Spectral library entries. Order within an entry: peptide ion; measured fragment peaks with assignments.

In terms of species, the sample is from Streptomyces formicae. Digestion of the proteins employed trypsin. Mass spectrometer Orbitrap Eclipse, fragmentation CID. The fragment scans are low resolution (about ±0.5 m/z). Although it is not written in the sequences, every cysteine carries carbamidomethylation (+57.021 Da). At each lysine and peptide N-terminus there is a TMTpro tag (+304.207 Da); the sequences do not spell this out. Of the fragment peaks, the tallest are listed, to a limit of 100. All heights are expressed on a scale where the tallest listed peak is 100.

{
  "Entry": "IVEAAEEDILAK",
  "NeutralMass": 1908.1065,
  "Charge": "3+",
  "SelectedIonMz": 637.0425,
  "peak_list": {"451.32": [100.00, "y1+"], "729.90": [91.65, "b11++"], "694.37": [89.60, "b10++"], "522.35": [66.41, "y2+"], "730.45": 45.85, "694.95": 45.53, "615.36": 35.99, "373.73": 26.00, "459.37": [15.64, "b6++"], "585.27": 13.42, "581.28": [13.05, "b8++"], "688.87": 12.57, "550.38": 12.56, "1161.56": [11.79, "b8+"], "584.76": 11.21, "374.22": 10.36, "581.85": 10.17, "615.90": 9.95, "900.43": 9.72, "876.53": 9.69, "523.75": [9.63, "b7++"], "899.88": 9.55, "523.31": [9.12, "y2+ M+1"], "689.41": [9.05, "a4+"], "452.31": 8.92, "658.30": 8.27, "571.76": 7.92, "788.50": [7.64, "b5+"], "699.11": 7.41, "1315.70": 7.20, "1168.60": 6.61, "693.87": 6.35, "388.25": 6.16, "753.36": 6.05, "394.70": 5.52, "520.28": 5.27, "1316.62": 5.14, "746.52": [5.02, "y11++"], "616.38": 5.01, "450.36": 4.97, "450.96": 4.94, "520.74": 4.55, "617.42": 4.53, "1162.65": 4.51, "619.31": 4.40, "484.22": 4.06, "731.05": 3.85, "504.27": 3.74, "747.53": 3.67, "753.84": 3.67, "658.70": 3.65, "660.40": 3.62, "901.02": 3.57, "588.67": 3.56, "516.18": 3.48, "717.50": [3.40, "b4+"], "385.17": 3.34, "585.79": 3.29, "659.10": 3.21, "572.30": 3.15, "877.37": 3.06, "524.25": 3.05, "551.34": 2.97, "1169.63": 2.91, "646.41": [2.88, "b3+"], "917.65": [2.77, "b6+"], "698.57": 2.63, "606.59": 2.49, "685.21": 2.47, "445.13": 2.45, "645.27": 2.34, "779.29": 2.34, "430.23": 2.34, "275.77": 2.33, "680.36": 2.28, "580.26": 2.27, "835.29": 2.26, "293.12": 2.18, "729.35": 2.13, "521.38": 2.12, "789.31": [2.11, "b5+ M+1"], "628.35": [2.10, "b3-H2O+"], "851.36": 2.10, "850.35": 2.09, "614.81": 2.09, "509.31": 2.08, "649.44": 2.07, "451.89": 2.05, "1162.19": 2.02, "689.91": 2.01, "528.32": 1.99, "577.81": 1.97, "627.78": 1.94, "587.11": 1.91, "601.25": 1.88, "503.07": 1.87, "695.83": 1.84, "555.78": 1.82, "584.35": 1.79, "625.01": 1.75}
}
Confidence: 0.99

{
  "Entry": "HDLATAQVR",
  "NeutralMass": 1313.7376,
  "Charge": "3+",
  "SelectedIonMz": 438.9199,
  "peak_list": {"335.75": [100.00, "b3++"], "371.20": [66.46, "b4++"], "433.01": [63.28, "precursor-H2O+++"], "279.12": [52.15, "b2++"], "645.37": [49.15, "y6+"], "574.31": [48.93, "y5+"], "321.66": 33.89, "426.98": 27.93, "310.21": 15.70, "412.74": [15.53, "b5-H2O++"], "473.28": [15.28, "y4+"], "575.23": [14.03, "y5+ M+1"], "557.33": [13.76, "b2+"], "421.15": 12.81, "646.33": [12.45, "y6+ M+1"], "619.36": 11.13, "371.76": 10.71, "421.72": [10.55, "b5++"], "521.26": [10.38, "b7++"], "221.64": [10.13, "b1++"], "276.64": 10.03, "370.75": 10.00, "279.64": 9.30, "402.23": [9.06, "y3+"], "620.36": 8.99, "322.16": 6.91, "758.49": [6.66, "y7+"], "310.66": 6.51, "230.12": 6.47, "413.21": 6.35, "253.06": 6.24, "695.39": 6.08, "362.26": 5.53, "287.62": [5.41, "y5++"], "522.17": 5.37, "590.36": 5.36, "627.38": 5.17, "207.60": 5.04, "397.63": 4.78, "625.36": 4.59, "608.35": 4.49, "339.09": 4.45, "414.24": 4.01, "741.44": [3.91, "b4+"], "276.11": 3.70, "579.33": 3.63, "335.04": 3.61, "429.99": 3.56, "565.36": 3.55, "628.22": 3.54, "448.22": 3.51, "645.01": 3.30, "422.17": 3.11, "428.73": 3.03, "578.28": 2.96, "357.20": 2.88, "580.28": 2.81, "442.20": [2.79, "b1+"], "397.10": 2.71, "696.28": 2.65, "323.20": 2.64, "428.19": 2.58, "759.47": [2.54, "y7+ M+1"], "305.15": 2.52, "348.25": 2.46, "570.72": 2.34, "457.25": [2.33, "b6++"], "311.21": 2.19, "314.25": 2.15, "677.35": 2.13, "531.22": 2.10, "579.76": 2.08, "274.18": 1.97, "426.43": 1.93, "670.44": 1.93, "591.33": 1.93, "621.37": 1.92, "558.29": [1.91, "b2+ M+1"], "512.80": 1.91, "474.04": 1.89, "873.51": 1.85, "400.91": 1.84, "403.80": 1.83, "605.32": 1.81, "222.10": 1.73, "379.62": 1.70, "278.61": 1.69, "424.10": 1.65, "531.79": 1.64, "277.10": 1.63, "399.65": 1.60, "343.15": 1.58, "403.29": [1.56, "y3+ M+1"], "432.58": 1.56, "229.05": 1.51, "388.20": 1.51, "418.28": 1.51, "339.69": 1.49, "357.65": 1.47, "609.39": 1.47}
}
Confidence: 0.99

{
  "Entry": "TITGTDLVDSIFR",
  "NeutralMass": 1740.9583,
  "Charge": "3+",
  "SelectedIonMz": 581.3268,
  "peak_list": {"553.29": [100.00, "b8++"], "637.29": [91.65, "y5+"], "553.81": 89.50, "503.76": [75.49, "b7++"], "504.26": 65.04, "736.39": [55.22, "y6+"], "638.29": 52.88, "737.42": 43.43, "702.41": 40.94, "322.20": [39.06, "y2+"], "569.57": 33.86, "893.51": [27.22, "b6+"], "784.97": 25.00, "522.34": [24.41, "y4+"], "494.76": [24.28, "b7-H2O++"], "701.85": 24.13, "519.37": [19.93, "b2+"], "544.94": 19.10, "554.32": 17.82, "544.30": [17.31, "b8-H2O++"], "495.23": 17.21, "894.39": [16.20, "b6+ M+1"], "711.42": 15.49, "438.26": [14.98, "b6-H2O++"], "447.22": [14.16, "b6++"], "435.29": [12.84, "y3+"], "438.76": 12.82, "529.81": 12.76, "493.81": 11.47, "703.05": 11.21, "504.77": 11.09, "523.25": [10.71, "y4+ M+1"], "784.42": [10.18, "b12++"], "685.37": 10.16, "710.85": [10.12, "b11++"], "654.32": [10.11, "b10++"], "849.49": [9.59, "y7+"], "323.15": 9.49, "447.74": 9.29, "620.42": [8.91, "b3+"], "654.81": 8.72, "515.77": 8.33, "563.29": 8.08, "684.45": 8.05, "529.36": 7.67, "389.76": 7.48, "850.35": 7.47, "561.15": 7.35, "639.29": 7.31, "655.11": 6.99, "621.40": 6.96, "645.79": 6.52, "520.29": [6.44, "b2+ M+1"], "738.38": 6.25, "564.34": 5.84, "530.33": 5.79, "531.78": 5.64, "530.92": 5.47, "561.74": 5.32, "686.45": 5.29, "646.94": 5.28, "602.48": 5.17, "778.44": [5.17, "b5+"], "494.25": 5.05, "493.31": 5.04, "376.28": 4.95, "425.15": 4.85, "495.68": 4.45, "532.90": 4.43, "655.45": 4.40, "532.25": 4.40, "552.26": 4.38, "572.82": 4.33, "1006.71": [4.26, "b7+"], "451.42": 4.25, "895.48": 4.22, "552.67": 4.21, "459.34": 4.17, "479.79": 4.17, "1007.51": 4.15, "528.78": 3.96, "515.21": 3.91, "175.06": [3.85, "y1+"], "570.20": 3.84, "436.21": [3.79, "y3+ M+1"], "479.23": 3.78, "380.77": 3.76, "538.25": 3.63, "602.05": 3.63, "425.69": 3.61, "455.35": 3.58, "718.43": 3.57, "375.22": 3.54, "390.21": 3.46, "375.65": 3.46, "964.43": [3.43, "y8+"], "424.18": 3.38, "965.52": 3.37, "539.76": 3.33, "677.39": [3.25, "b4+"]}
}
Confidence: 0.99